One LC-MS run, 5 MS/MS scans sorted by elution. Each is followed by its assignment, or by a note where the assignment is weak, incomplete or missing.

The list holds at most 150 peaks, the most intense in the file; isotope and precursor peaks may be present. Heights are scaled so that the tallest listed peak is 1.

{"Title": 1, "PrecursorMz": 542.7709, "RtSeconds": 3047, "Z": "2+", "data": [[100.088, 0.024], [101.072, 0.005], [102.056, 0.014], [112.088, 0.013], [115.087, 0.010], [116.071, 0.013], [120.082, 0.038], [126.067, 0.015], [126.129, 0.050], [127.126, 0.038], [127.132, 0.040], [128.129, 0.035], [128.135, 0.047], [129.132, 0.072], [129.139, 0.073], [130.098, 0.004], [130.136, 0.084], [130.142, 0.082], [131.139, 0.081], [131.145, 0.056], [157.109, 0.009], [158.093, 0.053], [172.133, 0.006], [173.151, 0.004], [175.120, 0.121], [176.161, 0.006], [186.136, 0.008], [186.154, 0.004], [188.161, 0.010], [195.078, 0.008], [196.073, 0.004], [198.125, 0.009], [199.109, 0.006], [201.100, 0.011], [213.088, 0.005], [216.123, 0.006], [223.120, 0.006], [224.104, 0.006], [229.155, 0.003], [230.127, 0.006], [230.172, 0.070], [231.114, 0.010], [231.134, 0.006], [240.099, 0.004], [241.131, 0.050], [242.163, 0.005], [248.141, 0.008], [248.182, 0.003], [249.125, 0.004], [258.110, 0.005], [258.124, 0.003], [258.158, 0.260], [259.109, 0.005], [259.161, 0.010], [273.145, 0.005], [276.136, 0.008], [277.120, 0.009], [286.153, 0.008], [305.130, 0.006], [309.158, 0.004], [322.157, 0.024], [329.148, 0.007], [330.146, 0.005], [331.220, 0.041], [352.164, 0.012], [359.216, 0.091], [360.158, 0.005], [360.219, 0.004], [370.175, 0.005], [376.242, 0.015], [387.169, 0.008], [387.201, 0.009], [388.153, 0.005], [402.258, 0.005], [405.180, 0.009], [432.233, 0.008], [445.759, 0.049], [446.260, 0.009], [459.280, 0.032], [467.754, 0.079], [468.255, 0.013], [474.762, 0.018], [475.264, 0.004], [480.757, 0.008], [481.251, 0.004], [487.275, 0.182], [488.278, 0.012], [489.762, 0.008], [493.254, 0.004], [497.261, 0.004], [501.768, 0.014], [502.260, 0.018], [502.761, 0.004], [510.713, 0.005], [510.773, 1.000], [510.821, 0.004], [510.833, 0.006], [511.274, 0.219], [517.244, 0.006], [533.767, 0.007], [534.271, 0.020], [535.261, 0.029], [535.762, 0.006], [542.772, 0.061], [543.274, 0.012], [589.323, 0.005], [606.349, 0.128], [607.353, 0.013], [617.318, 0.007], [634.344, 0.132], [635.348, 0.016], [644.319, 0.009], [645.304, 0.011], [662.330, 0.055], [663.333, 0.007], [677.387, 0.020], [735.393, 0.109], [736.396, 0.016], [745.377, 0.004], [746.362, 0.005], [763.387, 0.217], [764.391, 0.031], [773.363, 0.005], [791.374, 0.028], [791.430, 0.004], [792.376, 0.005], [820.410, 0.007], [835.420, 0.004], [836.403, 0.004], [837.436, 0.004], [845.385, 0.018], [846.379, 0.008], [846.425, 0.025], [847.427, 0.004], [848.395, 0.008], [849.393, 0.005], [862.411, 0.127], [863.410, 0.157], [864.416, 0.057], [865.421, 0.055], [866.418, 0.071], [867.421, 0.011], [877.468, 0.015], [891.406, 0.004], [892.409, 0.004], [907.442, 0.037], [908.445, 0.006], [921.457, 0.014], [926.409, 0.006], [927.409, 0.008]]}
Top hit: unknown

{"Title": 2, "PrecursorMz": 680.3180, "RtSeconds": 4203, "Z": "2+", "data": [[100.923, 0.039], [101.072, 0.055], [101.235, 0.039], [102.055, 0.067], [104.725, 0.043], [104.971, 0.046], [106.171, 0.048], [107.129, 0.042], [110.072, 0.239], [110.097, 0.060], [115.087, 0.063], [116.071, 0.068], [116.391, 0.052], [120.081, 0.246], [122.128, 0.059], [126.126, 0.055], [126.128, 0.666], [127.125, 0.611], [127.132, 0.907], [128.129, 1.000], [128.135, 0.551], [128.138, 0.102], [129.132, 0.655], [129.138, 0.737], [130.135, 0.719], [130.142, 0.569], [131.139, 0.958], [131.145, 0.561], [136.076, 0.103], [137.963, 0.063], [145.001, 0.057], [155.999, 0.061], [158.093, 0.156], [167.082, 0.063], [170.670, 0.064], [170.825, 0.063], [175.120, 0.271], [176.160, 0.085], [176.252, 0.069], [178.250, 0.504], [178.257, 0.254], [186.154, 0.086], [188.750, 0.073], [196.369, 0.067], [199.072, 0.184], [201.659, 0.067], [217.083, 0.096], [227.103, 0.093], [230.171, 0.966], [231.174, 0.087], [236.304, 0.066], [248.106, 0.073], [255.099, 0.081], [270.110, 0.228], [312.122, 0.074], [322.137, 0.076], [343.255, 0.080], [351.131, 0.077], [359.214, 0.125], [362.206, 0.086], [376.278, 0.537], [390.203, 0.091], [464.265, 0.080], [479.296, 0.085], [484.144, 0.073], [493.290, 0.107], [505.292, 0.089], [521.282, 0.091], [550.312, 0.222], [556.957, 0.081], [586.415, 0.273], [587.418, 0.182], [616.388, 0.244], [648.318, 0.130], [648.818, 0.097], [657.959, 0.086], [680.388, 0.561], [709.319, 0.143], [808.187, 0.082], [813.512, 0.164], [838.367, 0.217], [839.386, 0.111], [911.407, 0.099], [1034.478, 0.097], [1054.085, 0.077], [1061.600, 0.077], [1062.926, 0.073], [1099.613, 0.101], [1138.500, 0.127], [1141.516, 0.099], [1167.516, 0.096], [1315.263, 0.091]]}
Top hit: [TMT6plex]-C[Carbamidomethyl]FGDELM[Oxidation]SR
Estimated probability: 60%
Ion assignments: 102.06 -> imm(E); 120.08 -> imm(F); 126.13 -> reporter; 126.13 -> reporter; 127.13 -> reporter; 127.13 -> reporter; 128.13 -> reporter; 128.14 -> reporter; 128.14 -> reporter; 129.13 -> reporter; 129.14 -> reporter; 130.14 -> reporter; 130.14 -> reporter; 131.14 -> reporter; 131.15 -> reporter; 158.09 -> y1-NH3; 175.12 -> y1; 230.17 -> tag ion; 231.17 -> tag ion isotope; 362.21 -> a1; 390.20 -> b1; 648.32 -> p-CH4SO++; 648.82 -> p-CH4SO++ isotope; 709.32 -> b4; 838.37 -> b5; 1034.48 -> b7-CH4SO; 1167.52 -> b8-H2O

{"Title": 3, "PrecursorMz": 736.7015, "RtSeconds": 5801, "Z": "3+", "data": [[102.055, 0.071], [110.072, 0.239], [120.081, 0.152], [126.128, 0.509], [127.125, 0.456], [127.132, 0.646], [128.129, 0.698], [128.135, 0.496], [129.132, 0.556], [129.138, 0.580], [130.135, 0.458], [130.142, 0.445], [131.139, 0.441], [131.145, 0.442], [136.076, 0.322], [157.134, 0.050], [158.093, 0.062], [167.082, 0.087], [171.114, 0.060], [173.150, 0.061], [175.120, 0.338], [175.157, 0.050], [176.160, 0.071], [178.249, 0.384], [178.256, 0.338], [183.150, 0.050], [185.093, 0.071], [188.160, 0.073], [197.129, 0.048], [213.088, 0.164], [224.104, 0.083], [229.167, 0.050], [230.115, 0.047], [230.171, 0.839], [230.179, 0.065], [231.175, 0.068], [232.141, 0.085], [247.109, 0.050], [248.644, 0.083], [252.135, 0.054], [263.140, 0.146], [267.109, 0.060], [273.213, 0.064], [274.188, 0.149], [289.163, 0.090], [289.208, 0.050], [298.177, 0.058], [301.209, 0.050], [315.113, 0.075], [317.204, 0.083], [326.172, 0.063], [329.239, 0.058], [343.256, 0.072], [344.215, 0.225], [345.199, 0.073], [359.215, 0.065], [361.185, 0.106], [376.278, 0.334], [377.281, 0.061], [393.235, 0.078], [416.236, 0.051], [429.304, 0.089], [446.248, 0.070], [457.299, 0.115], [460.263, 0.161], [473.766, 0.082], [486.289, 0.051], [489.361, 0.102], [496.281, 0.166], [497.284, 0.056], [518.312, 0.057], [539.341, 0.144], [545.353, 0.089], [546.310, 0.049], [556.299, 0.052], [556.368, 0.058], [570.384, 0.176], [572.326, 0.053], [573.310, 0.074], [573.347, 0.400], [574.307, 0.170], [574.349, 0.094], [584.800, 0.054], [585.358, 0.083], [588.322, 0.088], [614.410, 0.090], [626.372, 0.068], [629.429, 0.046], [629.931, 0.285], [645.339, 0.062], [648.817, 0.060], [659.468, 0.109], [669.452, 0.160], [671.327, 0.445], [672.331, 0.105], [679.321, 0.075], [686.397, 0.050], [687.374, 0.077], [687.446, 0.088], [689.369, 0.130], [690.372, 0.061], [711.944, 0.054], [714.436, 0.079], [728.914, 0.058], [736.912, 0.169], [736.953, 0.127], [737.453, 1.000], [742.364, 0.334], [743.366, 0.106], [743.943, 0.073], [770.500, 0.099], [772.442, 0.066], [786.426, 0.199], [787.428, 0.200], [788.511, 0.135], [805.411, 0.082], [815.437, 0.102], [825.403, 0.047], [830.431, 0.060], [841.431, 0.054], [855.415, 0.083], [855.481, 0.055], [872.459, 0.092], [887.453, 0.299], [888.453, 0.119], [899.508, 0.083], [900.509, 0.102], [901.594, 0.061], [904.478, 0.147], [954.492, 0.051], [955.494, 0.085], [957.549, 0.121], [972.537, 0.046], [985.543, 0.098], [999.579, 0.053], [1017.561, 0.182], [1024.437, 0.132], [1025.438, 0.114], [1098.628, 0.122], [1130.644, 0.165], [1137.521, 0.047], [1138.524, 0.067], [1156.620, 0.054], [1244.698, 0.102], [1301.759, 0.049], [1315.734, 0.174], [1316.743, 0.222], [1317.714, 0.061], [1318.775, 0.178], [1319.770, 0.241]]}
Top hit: [TMT6plex]-ETIPC[Carbamidomethyl]GLALSEEFNENR
Estimated probability: 90%
Ion assignments: 102.06 -> imm(E); 120.08 -> imm(F); 126.13 -> reporter; 127.13 -> reporter; 127.13 -> reporter; 128.13 -> reporter; 128.14 -> reporter; 129.13 -> reporter; 129.14 -> reporter; 130.14 -> reporter; 130.14 -> reporter; 131.14 -> reporter; 131.15 -> reporter; 158.09 -> y1-NH3; 175.12 -> y1; 230.17 -> tag ion; 231.18 -> tag ion isotope; 289.16 -> y2; 359.22 -> b1; 460.26 -> b2; 545.35 -> a3; 573.35 -> b3; 574.35 -> b3 isotope; 679.32 -> y5; 830.43 -> b5; 887.45 -> b6; 888.45 -> b6 isotope; 1024.44 -> y8; 1025.44 -> y8 isotope; 1137.52 -> y9

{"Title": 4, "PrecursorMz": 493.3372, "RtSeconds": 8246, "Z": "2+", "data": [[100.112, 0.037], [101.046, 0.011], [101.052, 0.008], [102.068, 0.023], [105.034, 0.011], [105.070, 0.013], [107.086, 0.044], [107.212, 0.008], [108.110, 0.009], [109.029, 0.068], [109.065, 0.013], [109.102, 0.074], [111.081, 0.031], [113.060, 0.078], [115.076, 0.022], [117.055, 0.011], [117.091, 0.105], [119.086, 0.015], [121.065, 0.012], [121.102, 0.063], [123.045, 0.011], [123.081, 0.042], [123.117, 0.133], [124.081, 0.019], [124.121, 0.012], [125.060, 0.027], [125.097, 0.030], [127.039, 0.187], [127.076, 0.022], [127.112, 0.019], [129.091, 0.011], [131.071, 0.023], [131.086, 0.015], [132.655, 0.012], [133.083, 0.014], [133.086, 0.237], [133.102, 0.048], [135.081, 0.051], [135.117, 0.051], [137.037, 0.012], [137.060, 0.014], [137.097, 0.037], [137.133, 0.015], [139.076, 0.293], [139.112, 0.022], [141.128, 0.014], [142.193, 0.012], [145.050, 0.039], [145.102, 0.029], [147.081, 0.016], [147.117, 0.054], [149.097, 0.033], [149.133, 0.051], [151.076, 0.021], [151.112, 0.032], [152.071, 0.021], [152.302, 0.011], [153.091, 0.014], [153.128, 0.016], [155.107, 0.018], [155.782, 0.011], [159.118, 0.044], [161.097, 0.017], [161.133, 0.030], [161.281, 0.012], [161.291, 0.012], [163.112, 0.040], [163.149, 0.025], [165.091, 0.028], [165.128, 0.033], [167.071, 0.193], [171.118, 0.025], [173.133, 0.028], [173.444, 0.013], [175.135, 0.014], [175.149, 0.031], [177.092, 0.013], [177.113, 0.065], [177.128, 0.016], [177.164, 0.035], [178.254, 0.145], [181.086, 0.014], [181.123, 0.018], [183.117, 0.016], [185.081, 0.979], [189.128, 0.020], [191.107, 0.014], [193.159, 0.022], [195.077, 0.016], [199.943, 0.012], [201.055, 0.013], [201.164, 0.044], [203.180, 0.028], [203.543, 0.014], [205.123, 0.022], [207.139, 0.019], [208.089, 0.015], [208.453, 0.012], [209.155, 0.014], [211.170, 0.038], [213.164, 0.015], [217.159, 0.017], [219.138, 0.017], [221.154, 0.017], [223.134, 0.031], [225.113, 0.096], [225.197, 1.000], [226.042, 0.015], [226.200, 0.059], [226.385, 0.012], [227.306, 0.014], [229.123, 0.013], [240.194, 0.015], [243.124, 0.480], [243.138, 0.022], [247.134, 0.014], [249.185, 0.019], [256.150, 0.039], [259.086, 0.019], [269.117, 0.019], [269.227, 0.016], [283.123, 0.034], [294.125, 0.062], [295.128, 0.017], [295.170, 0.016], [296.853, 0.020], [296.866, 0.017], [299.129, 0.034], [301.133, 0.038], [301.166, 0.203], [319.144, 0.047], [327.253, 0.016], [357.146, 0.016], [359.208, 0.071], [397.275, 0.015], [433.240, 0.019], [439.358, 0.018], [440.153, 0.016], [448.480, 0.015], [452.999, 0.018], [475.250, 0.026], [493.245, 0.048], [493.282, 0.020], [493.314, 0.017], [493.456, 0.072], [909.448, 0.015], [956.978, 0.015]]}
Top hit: unassigned

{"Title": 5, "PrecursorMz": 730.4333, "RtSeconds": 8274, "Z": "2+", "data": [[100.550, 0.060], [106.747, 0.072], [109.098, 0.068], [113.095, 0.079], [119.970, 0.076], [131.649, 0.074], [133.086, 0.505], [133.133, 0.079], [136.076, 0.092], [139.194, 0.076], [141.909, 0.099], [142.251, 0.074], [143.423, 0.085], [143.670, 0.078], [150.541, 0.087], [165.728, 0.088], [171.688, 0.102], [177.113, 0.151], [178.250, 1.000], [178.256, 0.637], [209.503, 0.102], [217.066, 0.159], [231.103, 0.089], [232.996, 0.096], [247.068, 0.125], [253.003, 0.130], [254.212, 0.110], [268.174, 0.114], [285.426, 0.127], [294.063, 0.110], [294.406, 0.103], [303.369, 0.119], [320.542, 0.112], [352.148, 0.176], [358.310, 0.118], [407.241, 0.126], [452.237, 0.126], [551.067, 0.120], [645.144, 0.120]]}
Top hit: unknown

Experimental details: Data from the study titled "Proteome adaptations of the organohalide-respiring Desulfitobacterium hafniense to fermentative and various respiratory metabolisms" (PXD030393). This one is from Desulfitobacterium hafniense DCB-2. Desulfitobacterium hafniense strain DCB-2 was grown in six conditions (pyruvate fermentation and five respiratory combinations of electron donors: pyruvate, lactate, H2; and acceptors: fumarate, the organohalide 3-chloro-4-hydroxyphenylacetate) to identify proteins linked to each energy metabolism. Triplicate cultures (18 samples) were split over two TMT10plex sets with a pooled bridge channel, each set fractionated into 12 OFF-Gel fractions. The sample: strain: DCB-2; material: cells; extract: OFF-Gel peptide fraction; fraction: 01. Protease used: trypsin. Recorded with HCD fragmentation (instrument: Orbitrap Fusion Lumos).